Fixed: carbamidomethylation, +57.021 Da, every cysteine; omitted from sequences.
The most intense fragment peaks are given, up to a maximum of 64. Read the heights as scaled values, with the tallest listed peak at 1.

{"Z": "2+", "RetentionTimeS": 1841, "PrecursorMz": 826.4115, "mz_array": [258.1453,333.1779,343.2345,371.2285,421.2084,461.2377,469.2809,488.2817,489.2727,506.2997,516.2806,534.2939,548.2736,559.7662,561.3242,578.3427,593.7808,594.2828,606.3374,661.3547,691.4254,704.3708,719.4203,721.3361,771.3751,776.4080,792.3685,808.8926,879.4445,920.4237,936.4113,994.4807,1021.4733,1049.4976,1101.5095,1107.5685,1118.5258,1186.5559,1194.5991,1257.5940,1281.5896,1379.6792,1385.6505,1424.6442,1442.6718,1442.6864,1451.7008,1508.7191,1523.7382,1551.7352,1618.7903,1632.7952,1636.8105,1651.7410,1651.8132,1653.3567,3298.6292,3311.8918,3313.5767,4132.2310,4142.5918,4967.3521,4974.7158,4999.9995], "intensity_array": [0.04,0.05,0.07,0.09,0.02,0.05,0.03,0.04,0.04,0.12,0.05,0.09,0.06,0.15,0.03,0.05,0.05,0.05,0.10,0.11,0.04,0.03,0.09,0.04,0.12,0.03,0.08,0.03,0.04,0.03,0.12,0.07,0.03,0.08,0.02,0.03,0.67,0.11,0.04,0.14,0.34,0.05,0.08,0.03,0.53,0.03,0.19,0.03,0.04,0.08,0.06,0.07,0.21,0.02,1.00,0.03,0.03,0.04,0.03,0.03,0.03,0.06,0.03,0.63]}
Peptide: SLGLYPTQAECEKR - 50%; SLGIYPTQAECEKR - 50%
Measured neutral mass: 1650.808 Da
Peaks accounted for for the first candidate: b3 258.1453, a4 343.2345, b4 371.2285, a5 506.2997, b5-H2O 516.2806, b5 534.2939, y9++ 559.7662, y5 721.3361, y6 792.3685, y7 920.4237, y8 1021.4733, y9-NH3 1101.5095, y9 1118.5258, y10 1281.5896, y12 1451.7008, parent 1651.8132

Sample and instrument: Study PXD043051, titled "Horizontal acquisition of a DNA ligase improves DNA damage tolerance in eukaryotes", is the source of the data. Source species: Adineta vaga. Recorded for this sample: material: whole animal soluble protein extract. Digested with trypsin. Run on timsTOF Pro.